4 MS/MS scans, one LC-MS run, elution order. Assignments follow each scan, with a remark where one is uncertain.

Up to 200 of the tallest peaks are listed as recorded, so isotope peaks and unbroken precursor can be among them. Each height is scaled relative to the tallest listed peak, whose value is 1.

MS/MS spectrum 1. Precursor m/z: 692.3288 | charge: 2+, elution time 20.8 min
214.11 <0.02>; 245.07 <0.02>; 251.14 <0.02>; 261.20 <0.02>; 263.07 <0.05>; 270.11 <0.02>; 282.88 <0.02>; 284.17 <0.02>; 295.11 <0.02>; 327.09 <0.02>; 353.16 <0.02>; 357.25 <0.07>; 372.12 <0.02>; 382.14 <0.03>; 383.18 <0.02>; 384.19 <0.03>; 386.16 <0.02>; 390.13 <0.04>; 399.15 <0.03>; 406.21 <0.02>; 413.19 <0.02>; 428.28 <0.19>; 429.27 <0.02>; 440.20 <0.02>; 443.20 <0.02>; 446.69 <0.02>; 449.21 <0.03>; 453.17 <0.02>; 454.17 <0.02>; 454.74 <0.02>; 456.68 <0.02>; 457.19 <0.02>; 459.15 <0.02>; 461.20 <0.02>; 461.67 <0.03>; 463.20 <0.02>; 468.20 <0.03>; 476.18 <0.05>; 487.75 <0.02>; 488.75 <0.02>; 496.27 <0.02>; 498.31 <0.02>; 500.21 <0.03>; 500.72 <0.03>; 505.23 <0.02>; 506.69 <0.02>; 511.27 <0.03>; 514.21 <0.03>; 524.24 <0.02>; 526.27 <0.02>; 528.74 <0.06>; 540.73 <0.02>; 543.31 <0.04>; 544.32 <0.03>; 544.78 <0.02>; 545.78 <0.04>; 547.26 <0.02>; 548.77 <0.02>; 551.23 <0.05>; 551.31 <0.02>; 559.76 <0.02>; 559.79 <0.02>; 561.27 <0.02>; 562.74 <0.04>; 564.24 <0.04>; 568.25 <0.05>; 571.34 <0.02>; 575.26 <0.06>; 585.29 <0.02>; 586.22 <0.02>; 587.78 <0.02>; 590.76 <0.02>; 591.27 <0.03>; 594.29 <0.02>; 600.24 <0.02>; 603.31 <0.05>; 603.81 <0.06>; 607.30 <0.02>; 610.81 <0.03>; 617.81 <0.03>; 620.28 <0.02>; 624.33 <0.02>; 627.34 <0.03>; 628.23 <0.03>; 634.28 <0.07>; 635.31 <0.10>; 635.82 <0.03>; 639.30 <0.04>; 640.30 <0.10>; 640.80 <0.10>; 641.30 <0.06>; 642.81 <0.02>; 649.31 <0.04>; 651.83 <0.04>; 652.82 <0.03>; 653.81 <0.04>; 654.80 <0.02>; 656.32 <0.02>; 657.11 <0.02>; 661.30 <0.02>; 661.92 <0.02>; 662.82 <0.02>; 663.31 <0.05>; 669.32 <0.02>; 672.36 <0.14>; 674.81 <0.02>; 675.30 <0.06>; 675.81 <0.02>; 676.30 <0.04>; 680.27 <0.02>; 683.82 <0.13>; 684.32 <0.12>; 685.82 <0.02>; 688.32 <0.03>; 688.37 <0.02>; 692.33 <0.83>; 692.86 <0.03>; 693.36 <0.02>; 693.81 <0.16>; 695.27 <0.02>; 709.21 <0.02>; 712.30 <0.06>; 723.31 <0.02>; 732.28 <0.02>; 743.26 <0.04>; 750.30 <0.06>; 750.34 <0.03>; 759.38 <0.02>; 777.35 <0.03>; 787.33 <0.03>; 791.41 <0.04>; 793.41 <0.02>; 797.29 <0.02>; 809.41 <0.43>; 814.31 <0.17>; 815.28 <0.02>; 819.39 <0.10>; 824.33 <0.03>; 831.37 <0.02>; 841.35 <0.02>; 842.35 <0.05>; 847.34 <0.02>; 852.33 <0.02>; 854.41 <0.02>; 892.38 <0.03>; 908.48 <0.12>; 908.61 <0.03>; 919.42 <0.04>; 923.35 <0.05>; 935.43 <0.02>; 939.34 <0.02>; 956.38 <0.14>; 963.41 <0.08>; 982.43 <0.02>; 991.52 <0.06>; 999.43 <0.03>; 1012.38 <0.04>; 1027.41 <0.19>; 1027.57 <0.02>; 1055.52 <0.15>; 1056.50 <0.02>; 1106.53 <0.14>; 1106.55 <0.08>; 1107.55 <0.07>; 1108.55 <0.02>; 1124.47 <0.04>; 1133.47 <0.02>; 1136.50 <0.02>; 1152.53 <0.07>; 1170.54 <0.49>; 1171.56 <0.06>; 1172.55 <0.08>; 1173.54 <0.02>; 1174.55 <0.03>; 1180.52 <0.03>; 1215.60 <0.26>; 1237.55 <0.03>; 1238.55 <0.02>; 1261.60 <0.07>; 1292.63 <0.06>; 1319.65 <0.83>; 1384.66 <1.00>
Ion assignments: no assignments
Proposed sequence: no peptide assigned
Observed mass: 1382.643 Da

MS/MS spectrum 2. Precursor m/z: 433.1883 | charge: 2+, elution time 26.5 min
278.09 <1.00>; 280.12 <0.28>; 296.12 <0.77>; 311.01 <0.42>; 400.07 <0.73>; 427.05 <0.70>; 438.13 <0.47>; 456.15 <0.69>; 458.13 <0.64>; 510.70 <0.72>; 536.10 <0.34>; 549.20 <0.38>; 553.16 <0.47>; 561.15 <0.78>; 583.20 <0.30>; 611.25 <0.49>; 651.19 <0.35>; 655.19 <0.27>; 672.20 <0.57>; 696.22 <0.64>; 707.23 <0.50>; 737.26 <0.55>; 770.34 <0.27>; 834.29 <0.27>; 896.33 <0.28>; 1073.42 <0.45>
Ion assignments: 280.12 -> y3
Proposed sequence: NQPM[+15.9949]VSSS
Chance of being right: 30%
Runners-up: none of these [70%]
Observed mass: 864.362 Da

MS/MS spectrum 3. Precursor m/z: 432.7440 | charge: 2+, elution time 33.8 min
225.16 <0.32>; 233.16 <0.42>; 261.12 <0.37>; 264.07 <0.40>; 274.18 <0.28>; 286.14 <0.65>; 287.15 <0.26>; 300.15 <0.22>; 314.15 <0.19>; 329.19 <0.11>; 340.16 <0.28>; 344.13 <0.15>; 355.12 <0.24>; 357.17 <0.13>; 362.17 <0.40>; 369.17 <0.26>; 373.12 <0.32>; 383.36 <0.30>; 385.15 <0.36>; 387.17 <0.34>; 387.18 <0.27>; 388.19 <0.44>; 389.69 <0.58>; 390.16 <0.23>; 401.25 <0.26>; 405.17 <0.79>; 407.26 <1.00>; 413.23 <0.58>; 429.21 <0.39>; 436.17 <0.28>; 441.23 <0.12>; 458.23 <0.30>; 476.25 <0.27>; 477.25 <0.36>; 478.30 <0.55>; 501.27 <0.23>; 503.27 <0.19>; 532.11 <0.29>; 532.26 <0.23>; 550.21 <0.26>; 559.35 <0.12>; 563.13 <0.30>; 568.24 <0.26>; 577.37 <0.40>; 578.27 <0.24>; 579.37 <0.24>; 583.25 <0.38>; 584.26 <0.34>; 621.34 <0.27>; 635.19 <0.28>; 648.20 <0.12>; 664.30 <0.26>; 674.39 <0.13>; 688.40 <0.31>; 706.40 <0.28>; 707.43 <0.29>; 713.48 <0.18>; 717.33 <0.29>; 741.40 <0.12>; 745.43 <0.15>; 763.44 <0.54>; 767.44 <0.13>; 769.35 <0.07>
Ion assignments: 407.26 -> y3 | 478.30 -> y4 | 763.44 -> y7 | 577.37 -> y5 | 688.40 -> y6-18 | 706.40 -> y6 | 387.18 -> b4 | 369.17 -> b4-18 | 745.43 -> y7-18
Proposed sequence: TGEVAFIK
Chance of being right: 85%
Runners-up: none of these [15%]
Mass error: -2.1 ppm
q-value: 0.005
Observed mass: 863.473 Da

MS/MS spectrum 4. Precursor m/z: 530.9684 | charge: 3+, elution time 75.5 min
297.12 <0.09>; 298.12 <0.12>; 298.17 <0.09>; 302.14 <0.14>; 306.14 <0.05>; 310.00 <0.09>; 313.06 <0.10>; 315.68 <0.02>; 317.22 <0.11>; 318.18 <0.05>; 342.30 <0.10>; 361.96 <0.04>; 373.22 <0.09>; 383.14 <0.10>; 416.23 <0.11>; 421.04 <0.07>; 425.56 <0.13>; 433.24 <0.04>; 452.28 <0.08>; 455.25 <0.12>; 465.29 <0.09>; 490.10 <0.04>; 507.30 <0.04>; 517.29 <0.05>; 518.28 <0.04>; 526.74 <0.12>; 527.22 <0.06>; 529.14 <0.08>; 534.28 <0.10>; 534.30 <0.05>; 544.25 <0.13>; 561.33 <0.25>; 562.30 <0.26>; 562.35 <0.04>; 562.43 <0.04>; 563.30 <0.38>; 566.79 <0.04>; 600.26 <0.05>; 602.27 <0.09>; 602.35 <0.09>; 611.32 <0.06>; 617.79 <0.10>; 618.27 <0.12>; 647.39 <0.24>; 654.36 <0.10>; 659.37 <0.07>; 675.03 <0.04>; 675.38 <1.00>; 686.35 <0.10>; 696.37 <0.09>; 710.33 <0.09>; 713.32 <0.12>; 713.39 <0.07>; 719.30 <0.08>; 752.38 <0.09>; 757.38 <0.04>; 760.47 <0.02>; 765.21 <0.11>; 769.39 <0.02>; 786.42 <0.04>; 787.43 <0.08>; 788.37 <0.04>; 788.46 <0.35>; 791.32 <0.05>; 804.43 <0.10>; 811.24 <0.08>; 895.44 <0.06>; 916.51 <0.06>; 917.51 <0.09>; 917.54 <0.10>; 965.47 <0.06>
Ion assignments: 675.38 -> b5 | 788.46 -> b6 | 562.30 -> b4 | 561.33 -> y5 | 317.22 -> y3 | 416.23 -> b3-17 | 916.51 -> b7 | 318.18 -> internal-FGL | 534.30 -> a4
Proposed sequence: YRLELIQNPFGLK
Chance of being right: 65%
Runners-up: none of these [35%]
Observed mass: 1589.883 Da

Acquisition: The protein sample was treated with trypsin for digestion. MS/MS acquired on timsTOF Pro.